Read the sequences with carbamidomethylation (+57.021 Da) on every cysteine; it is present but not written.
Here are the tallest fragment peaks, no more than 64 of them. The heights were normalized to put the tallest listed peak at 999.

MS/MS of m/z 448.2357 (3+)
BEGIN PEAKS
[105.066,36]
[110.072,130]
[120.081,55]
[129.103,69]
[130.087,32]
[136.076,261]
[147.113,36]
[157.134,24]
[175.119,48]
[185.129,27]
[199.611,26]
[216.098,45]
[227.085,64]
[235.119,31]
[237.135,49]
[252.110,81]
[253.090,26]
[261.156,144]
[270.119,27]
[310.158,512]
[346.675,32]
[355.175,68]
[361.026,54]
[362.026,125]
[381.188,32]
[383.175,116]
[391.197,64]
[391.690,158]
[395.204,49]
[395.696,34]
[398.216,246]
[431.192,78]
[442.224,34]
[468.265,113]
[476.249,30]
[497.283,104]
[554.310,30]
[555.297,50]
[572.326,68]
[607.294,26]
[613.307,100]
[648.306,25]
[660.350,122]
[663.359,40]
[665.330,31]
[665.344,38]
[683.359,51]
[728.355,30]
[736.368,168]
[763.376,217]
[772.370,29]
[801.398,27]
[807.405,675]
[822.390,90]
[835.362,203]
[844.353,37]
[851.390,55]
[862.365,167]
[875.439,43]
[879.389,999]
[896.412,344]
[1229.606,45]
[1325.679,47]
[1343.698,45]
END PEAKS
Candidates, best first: {"LK[+226.0776]SQYVHNK": 0.85, "other": 0.15}
Mods: biotinylation on K2
Molecular formula: C60H95N17O16S
Calculated monoisotopic mass: 1341.6863 Da
Precursor error: -0.8 ppm
Explained intensity: 23%
Measured neutral mass: 1341.685 Da
Residues the ladder does not order: none
Ions assigned:
BEGIN PEAKS
[105.066,36] n/a
[110.072,130] H immonium
[120.081,55] n/a
[129.103,69] y1-H2O
[130.087,32] y1-NH3
[136.076,261] Y immonium
[147.113,36] y1
[157.134,24] n/a
[175.119,48] n/a
[185.129,27] n/a
[199.611,26] y3(2+)
[216.098,45] n/a
[227.085,64] n/a
[235.119,31] n/a
[237.135,49] n/a
[252.110,81] n/a
[253.090,26] n/a
[261.156,144] y2
[270.119,27] n/a
[310.158,512] n/a
[346.675,32] n/a
[355.175,68] n/a
[361.026,54] n/a
[362.026,125] n/a
[381.188,32] y3-NH3
[383.175,116] n/a
[391.197,64] int QYV
[391.690,158] n/a
[395.204,49] n/a
[395.696,34] n/a
[398.216,246] y3
[431.192,78] n/a
[442.224,34] n/a
[468.265,113] b2
[476.249,30] n/a
[497.283,104] y4
[554.310,30] n/a
[555.297,50] b3
[572.326,68] n/a
[607.294,26] n/a
[613.307,100] n/a
[648.306,25] n/a
[660.350,122] y5
[663.359,40] n/a
[665.330,31] n/a
[665.344,38] b4-H2O
[683.359,51] b4
[728.355,30] n/a
[736.368,168] n/a
[763.376,217] n/a
[772.370,29] n/a
[801.398,27] n/a
[807.405,675] n/a
[822.390,90] n/a
[835.362,203] n/a
[844.353,37] n/a
[851.390,55] n/a
[862.365,167] n/a
[875.439,43] y7
[879.389,999] n/a
[896.412,344] n/a
[1229.606,45] y8
[1325.679,47] n/a
[1343.698,45] n/a
END PEAKS

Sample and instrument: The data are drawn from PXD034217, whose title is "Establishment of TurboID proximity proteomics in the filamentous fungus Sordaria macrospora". The sample originates from Sordaria macrospora. Conditions of this sample: material: mycelium; medium: Sordaria Westergaard's medium with 50 nM biotin and 40 mg/L arginine; time: 4 days growth; treatment: biotin boost 10 µM, 30 min; extract: biotin affinity purification (Strep-Tactin). The digest was prepared with trypsin. Measured on Q Exactive HF. These are deconvoluted peaks, so an ion of higher charge, the precursor included, can appear at its 1+ m/z.